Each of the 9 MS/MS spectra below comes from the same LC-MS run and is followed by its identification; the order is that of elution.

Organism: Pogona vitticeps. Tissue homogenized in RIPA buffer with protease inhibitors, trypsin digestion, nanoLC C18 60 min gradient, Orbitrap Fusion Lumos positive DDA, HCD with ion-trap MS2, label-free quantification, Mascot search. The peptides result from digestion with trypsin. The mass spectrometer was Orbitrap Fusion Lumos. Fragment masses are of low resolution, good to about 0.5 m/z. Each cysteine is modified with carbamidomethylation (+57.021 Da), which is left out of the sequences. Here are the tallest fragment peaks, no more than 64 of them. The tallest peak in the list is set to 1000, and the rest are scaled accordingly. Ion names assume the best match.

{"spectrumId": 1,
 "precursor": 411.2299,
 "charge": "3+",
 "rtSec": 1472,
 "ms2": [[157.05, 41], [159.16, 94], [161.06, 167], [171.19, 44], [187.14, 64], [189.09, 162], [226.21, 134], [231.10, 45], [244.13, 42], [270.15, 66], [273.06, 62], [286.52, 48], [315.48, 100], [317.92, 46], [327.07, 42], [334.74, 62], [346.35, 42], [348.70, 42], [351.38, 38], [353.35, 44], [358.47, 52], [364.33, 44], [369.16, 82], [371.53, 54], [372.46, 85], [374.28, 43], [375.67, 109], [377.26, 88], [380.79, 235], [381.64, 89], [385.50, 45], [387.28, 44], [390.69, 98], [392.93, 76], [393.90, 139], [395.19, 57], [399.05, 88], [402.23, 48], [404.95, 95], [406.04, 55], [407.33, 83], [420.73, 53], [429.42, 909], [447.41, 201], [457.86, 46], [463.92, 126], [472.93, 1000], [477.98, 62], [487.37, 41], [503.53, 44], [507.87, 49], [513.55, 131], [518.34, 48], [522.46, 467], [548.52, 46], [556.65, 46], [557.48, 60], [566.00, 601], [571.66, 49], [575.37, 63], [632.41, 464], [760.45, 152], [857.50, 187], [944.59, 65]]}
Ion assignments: 447.41 (y4); 575.37 (y5 +K); 632.41 (y6 +G); 760.45 (y7 +K); 380.79 (y7 2+); 857.50 (y8 +P); 429.42 (y8 2+); 944.59 (y9 +S); 472.93 (y9 2+); 522.46 (y10 2+ +V); 566.00 (y11 2+ +S); 189.09 (b2 +TS); 244.13 (y2-H2O); 463.92 (y9-H2O 2+); 513.55 (y10-H2O 2+); 171.19 (b2-H2O); 270.15 (b3-H2O); 161.06 (a2)
ID: TSVSPKGKANSR
Estimated probability: 99%
Calculated monoisotopic mass: 1230.6680 Da
Bonds covered: 8 of 11
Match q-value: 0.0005
Protein's organism: Pogona vitticeps

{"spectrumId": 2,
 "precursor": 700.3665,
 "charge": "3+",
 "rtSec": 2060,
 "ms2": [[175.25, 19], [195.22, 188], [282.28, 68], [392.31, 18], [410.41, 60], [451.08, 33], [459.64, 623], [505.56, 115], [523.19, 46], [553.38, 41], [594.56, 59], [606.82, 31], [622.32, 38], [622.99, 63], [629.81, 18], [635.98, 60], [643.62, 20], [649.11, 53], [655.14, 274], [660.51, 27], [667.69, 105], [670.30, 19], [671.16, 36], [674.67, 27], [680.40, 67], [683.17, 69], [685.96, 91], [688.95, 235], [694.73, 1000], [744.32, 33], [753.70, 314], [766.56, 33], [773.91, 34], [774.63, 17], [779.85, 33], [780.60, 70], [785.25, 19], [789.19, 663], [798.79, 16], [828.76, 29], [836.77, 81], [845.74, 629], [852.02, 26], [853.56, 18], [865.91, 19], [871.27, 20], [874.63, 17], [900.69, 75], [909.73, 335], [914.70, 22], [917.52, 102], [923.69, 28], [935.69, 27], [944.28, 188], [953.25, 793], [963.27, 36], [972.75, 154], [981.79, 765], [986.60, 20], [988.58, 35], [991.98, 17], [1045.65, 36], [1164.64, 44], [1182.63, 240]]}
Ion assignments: 175.25 (y1 +R); 553.38 (y5); 780.60 (y7 +AR); 917.52 (y8 +H); 459.64 (y8 2+); 667.69 (y12 2+); 753.70 (y14 2+ +TA); 789.19 (y15 2+ +A); 845.74 (y16 2+ +L); 909.73 (y17 2+ +K); 953.25 (y18 2+ +S); 981.79 (y19 2+ +G); 655.14 (y19 3+); 195.22 (b2 +HG); 282.28 (b3 +S); 410.41 (b4 +K); 594.56 (b6 +LA); 766.56 (b8 +TA); 853.56 (b9 +S); 1182.63 (b12 +TID); 660.51 (b13 2+ +H); 871.27 (b17 2+); 914.70 (b18 2+ +S); 963.27 (b19 2+ +P); 836.77 (y16-H2O 2+); 944.28 (y18-H2O 2+); 972.75 (y19-H2O 2+); 505.56 (b5-H2O); 694.73 (precursor-H2O 3+)
ID: HGSKLATASTIDHARHGSPR
Estimated probability: 99%
Calculated monoisotopic mass: 2098.0780 Da
Bonds covered: 14 of 19
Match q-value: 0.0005
Protein's organism: Pogona vitticeps

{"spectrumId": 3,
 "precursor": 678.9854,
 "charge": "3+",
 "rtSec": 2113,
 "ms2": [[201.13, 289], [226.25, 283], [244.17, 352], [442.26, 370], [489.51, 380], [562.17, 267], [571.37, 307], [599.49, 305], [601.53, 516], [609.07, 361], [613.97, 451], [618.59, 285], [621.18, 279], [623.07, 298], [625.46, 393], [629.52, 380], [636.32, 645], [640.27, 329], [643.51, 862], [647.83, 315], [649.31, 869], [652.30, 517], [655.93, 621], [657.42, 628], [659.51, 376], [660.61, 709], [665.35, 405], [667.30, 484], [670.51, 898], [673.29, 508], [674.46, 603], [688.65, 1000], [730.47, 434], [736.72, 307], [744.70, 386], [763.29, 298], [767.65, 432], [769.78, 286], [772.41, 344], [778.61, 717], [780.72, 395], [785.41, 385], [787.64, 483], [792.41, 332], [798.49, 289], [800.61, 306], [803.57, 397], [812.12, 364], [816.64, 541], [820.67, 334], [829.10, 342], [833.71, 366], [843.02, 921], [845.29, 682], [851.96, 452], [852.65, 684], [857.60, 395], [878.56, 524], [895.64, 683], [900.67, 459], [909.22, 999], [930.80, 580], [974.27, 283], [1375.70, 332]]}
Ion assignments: 601.53 (b11 2+); 1375.70 (b13 +SS); 688.65 (b13 2+); 736.72 (b14 2+ +P); 787.64 (b15 2+ +T); 851.96 (b16 2+ +E); 909.22 (b17 2+ +N); 201.13 (y2-H2O); 798.49 (b7-H2O); 673.29 (precursor-H2O 3+)
ID: MTRKPDSISANSSPTENEA
Estimated probability: 90%
Calculated monoisotopic mass: 2033.9324 Da
Bonds covered: 6 of 18
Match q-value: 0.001
Protein's organism: Pogona vitticeps

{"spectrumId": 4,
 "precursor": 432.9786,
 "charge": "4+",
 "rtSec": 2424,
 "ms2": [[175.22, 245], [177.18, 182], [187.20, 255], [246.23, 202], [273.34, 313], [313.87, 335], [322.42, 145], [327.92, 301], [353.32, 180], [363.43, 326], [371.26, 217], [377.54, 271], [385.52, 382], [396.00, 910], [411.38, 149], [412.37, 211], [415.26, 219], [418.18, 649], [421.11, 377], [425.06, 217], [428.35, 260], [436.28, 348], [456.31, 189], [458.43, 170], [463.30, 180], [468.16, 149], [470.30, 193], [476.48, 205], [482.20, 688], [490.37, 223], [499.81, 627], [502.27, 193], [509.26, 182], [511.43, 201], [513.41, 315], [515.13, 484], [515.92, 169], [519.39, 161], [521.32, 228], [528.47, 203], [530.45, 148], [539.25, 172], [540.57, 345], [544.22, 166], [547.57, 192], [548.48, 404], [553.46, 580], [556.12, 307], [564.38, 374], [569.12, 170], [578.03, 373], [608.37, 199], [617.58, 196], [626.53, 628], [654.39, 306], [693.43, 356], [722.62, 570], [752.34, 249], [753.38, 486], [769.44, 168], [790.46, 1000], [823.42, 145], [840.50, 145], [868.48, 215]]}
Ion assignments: 175.22 (y1 +R); 436.28 (y3 +NF); 564.38 (y4 +K); 790.46 (y6 +PE); 396.00 (y6 2+); 547.57 (y9 2+ +GFV); 722.62 (y12 2+ +GHR); 482.20 (y12 3+); 515.13 (y13 3+ +V); 553.46 (y14 3+ +D); 187.20 (b2 +AD); 840.50 (b8); 421.11 (b8 2+); 608.37 (a6); 470.30 (b9 2+ or b13 3+); 693.43 (y5 or b7)
ID: ADVGHRGFVPEKNFR
Estimated probability: 99%
Calculated monoisotopic mass: 1727.8856 Da
Bonds covered: 9 of 14
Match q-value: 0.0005
Protein's organism: Pogona vitticeps

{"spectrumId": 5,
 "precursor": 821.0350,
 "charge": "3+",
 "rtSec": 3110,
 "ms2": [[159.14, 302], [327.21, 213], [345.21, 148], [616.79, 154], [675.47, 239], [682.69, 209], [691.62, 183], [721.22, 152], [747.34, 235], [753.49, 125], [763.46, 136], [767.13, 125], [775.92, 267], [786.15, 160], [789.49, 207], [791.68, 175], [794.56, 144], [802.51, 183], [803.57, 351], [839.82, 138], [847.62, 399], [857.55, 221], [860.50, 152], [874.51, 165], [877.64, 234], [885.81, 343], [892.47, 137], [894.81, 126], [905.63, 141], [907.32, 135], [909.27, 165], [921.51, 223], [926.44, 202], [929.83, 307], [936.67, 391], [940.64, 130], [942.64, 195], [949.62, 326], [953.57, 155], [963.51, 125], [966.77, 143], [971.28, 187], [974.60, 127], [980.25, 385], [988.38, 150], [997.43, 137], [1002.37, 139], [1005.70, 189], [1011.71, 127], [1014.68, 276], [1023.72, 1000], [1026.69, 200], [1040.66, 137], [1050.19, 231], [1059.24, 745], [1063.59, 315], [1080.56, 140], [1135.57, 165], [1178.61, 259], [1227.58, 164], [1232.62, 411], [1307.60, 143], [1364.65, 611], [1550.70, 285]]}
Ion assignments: 675.47 (y6); 847.62 (y8 +GD); 1063.59 (y10 +SE); 1178.61 (y11 +D); 1307.60 (y12 +E); 1364.65 (y13 +G); 1550.70 (y14 +W); 775.92 (y14 2+); 857.55 (y15 2+ +Y); 885.81 (y16 2+ +G); 936.67 (y17 2+ +T); 980.25 (y18 2+ +S); 1059.24 (y20 2+ +AS); 345.21 (b3 +ASW); 767.13 (y14-H2O 2+); 1050.19 (y20-H2O 2+); 327.21 (b3-H2O); 682.69 (y19 3+ or y13 2+); 1014.68 (b20-H2O 2+ or y19-H2O 2+); 1023.72 (y19 2+ or b20 2+)
ID: ASWASSTGYWGEDSEGDTGTIKR
Estimated probability: 99%
Calculated monoisotopic mass: 2460.0830 Da
Bonds covered: 12 of 22
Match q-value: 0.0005
Protein's organism: Pogona vitticeps

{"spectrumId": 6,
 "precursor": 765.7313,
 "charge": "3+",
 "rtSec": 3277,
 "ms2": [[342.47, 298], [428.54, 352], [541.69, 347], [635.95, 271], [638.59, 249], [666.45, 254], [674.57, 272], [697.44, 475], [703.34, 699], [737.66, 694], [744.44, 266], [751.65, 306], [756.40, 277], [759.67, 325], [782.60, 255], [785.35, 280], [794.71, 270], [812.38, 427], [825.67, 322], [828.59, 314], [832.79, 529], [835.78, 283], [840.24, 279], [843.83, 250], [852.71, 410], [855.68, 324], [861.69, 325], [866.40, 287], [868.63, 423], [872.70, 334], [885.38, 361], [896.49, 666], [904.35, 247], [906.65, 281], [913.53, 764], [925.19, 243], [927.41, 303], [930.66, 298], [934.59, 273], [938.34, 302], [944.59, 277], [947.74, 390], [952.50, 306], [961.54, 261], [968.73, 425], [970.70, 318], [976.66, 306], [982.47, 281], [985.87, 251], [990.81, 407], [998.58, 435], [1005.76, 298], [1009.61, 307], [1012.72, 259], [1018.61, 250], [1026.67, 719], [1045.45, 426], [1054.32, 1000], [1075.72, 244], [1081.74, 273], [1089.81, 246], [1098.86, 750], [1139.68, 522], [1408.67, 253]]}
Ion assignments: 812.38 (y7); 913.53 (y8 +T); 1026.67 (y9 +L); 1139.68 (y10 +L); 832.79 (y15 2+); 896.49 (y16 2+ +K); 1005.76 (y18 2+ +AF); 1054.32 (y19 2+ +P); 703.34 (y19 3+); 666.45 (y6-NH3); 342.47 (y6 2+ or y3)
ID: GMPAFKPGEKILLTENNLHDA
Estimated probability: 90%
Calculated monoisotopic mass: 2294.1729 Da
Bonds covered: 8 of 20
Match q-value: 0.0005
Protein's organism: Pogona vitticeps

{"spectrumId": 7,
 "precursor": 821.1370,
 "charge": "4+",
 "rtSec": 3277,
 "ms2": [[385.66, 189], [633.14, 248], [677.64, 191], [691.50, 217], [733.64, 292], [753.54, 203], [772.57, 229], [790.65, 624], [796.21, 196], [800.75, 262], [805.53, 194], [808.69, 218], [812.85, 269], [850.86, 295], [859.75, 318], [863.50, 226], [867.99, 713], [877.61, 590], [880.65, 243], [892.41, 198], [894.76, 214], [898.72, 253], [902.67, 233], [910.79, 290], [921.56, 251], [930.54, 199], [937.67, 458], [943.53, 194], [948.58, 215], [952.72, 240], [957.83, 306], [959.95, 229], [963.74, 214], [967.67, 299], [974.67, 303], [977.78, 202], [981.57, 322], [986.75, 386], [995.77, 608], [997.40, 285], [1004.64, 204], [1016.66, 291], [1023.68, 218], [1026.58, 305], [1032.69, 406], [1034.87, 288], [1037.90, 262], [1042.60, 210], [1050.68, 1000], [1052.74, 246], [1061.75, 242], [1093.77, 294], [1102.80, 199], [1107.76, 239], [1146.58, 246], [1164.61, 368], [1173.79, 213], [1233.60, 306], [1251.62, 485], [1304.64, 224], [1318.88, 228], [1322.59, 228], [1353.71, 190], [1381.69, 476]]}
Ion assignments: 385.66 (y3 +PLR); 733.64 (y6 +TCS); 790.65 (y7 +G); 877.61 (y8 +S); 1164.61 (y11 +DGD); 1251.62 (y12 +S); 1322.59 (y13 +A); 1032.69 (y20 2+); 808.69 (b7); 937.67 (b8 +E); 1050.68 (b9 +I); 753.54 (b14 2+); 863.50 (b16 2+ +GY); 850.86 (b25 3+); 772.57 (y7-H2O); 1146.58 (y11-H2O); 1304.64 (y13-H2O); 691.50 (b6-H2O)
ID: SKKYSDVEIPASVTGYSFASDGDSGTCSPLR
Estimated probability: 90%
Calculated monoisotopic mass: 3280.5194 Da
Bonds covered: 13 of 30
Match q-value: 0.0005
Protein's organism: Pogona vitticeps

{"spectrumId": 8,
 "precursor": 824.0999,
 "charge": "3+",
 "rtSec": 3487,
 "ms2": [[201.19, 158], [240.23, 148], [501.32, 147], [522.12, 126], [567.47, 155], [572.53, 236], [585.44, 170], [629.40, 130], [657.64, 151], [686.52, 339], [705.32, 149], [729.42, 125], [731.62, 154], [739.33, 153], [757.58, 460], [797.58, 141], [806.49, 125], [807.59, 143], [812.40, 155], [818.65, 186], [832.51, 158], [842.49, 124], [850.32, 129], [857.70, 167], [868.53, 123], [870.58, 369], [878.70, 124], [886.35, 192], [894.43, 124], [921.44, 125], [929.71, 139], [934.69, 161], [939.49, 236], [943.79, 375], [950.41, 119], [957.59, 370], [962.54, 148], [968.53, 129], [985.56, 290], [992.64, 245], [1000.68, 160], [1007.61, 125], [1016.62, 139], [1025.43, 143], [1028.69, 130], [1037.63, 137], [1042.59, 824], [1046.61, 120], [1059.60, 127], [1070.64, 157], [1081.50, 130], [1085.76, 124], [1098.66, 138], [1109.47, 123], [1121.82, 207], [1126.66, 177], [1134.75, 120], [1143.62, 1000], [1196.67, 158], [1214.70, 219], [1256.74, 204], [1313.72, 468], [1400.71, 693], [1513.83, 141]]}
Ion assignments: 501.32 (y3 +YYR); 629.40 (y4 +K); 870.58 (y7 +LAG); 985.56 (y8 +D); 1042.59 (y9 +G); 522.12 (y9 2+); 1143.62 (y10 +T); 1256.74 (y11 +L); 1313.72 (y12 +G); 1400.71 (y13 +S); 1513.83 (y14 +L); 943.79 (y18 2+); 1121.82 (y21 2+ +EKV); 585.44 (b5); 957.59 (b9); 1070.64 (b10 +L); 1214.70 (b12 +SG); 921.44 (b19 2+); 968.53 (y8-NH3); 1126.66 (y10-NH3); 934.69 (y18-H2O 2+); 567.47 (b5-H2O); 868.53 (b8-H2O); 939.49 (b9-H2O); 1196.67 (b12-H2O); 201.19 (a2); 657.64 (y12 2+ or b20 3+); 686.52 (y5 or b6); 757.58 (y14 2+ or y6); 857.70 (y16 2+ or b17 2+)
ID: EVEKVTAEALSGLTGDLAGKYYR
Estimated probability: 99%
Calculated monoisotopic mass: 2469.2751 Da
Bonds covered: 12 of 22
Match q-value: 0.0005
Protein's organism: Pogona vitticeps

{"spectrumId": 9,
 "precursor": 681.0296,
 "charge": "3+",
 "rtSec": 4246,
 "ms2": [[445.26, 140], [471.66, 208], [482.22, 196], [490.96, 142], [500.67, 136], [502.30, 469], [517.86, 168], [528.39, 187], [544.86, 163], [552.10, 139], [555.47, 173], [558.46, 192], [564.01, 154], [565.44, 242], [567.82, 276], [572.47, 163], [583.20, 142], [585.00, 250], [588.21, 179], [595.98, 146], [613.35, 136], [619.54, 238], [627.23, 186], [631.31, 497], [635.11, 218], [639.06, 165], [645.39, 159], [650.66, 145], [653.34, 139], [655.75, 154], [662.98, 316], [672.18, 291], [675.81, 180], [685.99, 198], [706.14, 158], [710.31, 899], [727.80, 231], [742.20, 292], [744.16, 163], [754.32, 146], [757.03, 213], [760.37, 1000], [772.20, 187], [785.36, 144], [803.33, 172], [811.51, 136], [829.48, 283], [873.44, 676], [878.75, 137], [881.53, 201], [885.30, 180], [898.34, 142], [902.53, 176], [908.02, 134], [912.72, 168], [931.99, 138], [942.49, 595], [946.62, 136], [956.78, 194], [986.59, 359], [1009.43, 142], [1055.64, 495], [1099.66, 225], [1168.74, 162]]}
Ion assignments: 445.26 (y4); 502.30 (y5 +G); 631.31 (y6 +E); 760.37 (y7 +E); 873.44 (y8 +L); 986.59 (y9 +L); 1099.66 (y10 +L); 829.48 (b9); 942.49 (b10 +L); 1055.64 (b11 +L); 528.39 (b11 2+); 1168.74 (b12 +L); 585.00 (b12 2+); 706.14 (b14 2+ +LE); 613.35 (y6-H2O)
ID: VAMGAAQEALLLLEEGAAQR
Estimated probability: 90%
Calculated monoisotopic mass: 2040.0674 Da
Bonds covered: 8 of 19
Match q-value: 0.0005
Protein's organism: Pogona vitticeps